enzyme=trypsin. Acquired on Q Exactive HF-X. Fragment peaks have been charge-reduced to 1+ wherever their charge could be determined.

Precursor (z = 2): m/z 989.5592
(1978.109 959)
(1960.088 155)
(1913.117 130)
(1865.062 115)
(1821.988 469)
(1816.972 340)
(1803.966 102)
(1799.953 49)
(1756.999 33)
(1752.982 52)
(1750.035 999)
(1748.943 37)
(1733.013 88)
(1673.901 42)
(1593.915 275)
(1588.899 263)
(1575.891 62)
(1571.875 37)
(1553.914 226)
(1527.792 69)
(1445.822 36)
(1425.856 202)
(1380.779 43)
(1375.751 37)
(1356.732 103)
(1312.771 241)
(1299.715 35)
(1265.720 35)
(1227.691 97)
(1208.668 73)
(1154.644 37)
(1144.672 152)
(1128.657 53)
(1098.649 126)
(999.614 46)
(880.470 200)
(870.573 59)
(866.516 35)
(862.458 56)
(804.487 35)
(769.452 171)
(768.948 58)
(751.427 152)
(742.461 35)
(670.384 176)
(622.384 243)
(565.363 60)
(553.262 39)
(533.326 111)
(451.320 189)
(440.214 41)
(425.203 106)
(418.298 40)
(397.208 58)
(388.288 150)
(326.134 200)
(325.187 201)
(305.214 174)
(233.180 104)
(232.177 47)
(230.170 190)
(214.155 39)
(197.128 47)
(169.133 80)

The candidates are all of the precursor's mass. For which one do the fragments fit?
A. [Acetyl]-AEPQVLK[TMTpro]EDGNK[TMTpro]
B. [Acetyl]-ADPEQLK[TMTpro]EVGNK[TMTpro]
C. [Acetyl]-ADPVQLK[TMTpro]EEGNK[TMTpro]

Chosen: C ([Acetyl]-ADPVQLK[TMTpro]EEGNK[TMTpro]). Series b and y, matched ions: 6 for A, 8 for B and 17 for C.

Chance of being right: 99%
Ion assignments: 169.133 is internal PV-CO, 197.128 is internal PV, 305.214 is tag ion, 325.187 is internal PVQ, 326.134 is b3, 397.208 is a4, 425.203 is b4, 440.214 is internal DPVQ, 451.320 is y1, 553.262 is b5, 565.363 is y2, 622.384 is y3, 751.427 is y4, 768.948 is y8-NH3++, 862.458 is y5-H2O, 866.516 is y10-H2O++, 870.573 is internal PVQLK[TMTpro], 880.470 is y5, 999.614 is internal PVQLK[TMTpro]E, 1098.649 is b7, 1227.691 is b8, 1312.771 is y6, 1356.732 is b9, 1425.856 is y7, 1527.792 is b11, 1553.914 is y8, 1733.013 is y10-NH3, 1750.035 is y10, 1865.062 is y11, 1978.109 is prec